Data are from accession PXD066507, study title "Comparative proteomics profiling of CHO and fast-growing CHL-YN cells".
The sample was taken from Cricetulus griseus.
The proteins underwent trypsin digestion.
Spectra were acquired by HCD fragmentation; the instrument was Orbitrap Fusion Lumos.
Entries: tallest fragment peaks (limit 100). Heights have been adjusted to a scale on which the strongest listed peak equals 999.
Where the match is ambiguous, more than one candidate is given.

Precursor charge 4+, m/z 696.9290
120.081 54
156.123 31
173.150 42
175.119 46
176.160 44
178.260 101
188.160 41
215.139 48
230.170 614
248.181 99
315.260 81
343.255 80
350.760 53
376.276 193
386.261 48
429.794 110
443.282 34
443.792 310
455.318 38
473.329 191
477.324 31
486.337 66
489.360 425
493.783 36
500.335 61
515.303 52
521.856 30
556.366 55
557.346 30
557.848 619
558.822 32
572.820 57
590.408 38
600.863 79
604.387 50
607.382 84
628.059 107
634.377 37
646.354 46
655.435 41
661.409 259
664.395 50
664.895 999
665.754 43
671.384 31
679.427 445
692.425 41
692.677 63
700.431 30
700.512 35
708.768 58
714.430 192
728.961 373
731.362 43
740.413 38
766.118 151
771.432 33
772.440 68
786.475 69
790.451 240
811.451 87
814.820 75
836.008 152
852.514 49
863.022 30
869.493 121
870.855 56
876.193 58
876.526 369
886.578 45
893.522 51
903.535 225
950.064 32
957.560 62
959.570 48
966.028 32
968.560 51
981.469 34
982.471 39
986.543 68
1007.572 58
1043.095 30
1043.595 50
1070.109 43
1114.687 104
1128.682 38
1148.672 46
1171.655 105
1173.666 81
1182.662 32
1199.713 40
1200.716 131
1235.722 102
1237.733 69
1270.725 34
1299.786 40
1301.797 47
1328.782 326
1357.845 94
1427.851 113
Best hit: [TMT6plex]-IK[TMT6plex]GEIDVDVPK[TMT6plex]LEGDLK[TMT6plex]
P(correct): 0.99
Could also be: none close
Modifications: a TMT 6/10/11-plex tag on the N-terminus, a TMT 6/10/11-plex tag on K2, a TMT 6/10/11-plex tag on K11 and a TMT 6/10/11-plex tag on K17
Chemical formula: C115[13C]16H222N24[15N]4O36
Calculated mass: 2783.6820 Da
Precursor mass error: +1.8 ppm
Intensity explained: 67%
Bond coverage: 14 of 16
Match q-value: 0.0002
Source protein: Neuroblast differentiation-associated protein AHNAK isoform X20 (Ahnak, A0A9J7GVT0)
Taxon: Cricetulus griseus
Stretches of unproven order: G3-E4, P10-K11
Peak labels: 376.28: y1, 489.36: y2, 604.39: y3, 661.41: y4, 790.45: y5, 903.54: y6, 1357.85: y8, 679.43: y8^2+, 728.96: y9^2+, 786.48: y10^2+, 836.01: y11^2+, 893.52: y12^2+, 950.06: y13^2+, 1043.10: y15^2+, 814.82: y16^3+, 343.26: b1, 700.51: b2, 350.76: b2^2+, 886.58: b4, 443.79: b4^2+, 500.34: b5^2+, 1114.69: b6, 557.85: b6^2+, 607.38: b7^2+, 1328.78: b8, 664.90: b8^2+, 1427.85: b9, 714.43: b9^2+, 628.06: b11^3+, 665.75: b12^3+, 708.77: b13^3+, 1148.67: b15^2+, 766.12: b15^3+, 772.44: y5-H2O, 315.26: a1, 692.43: prec-H2O^4+, 692.68: prec-NH3^4+, 455.32: int. PK[TMT6plex], 869.49: int. PK[TMT6plex]LEGD, 230.17: intact tag, 1043.60: y15^2+ 13C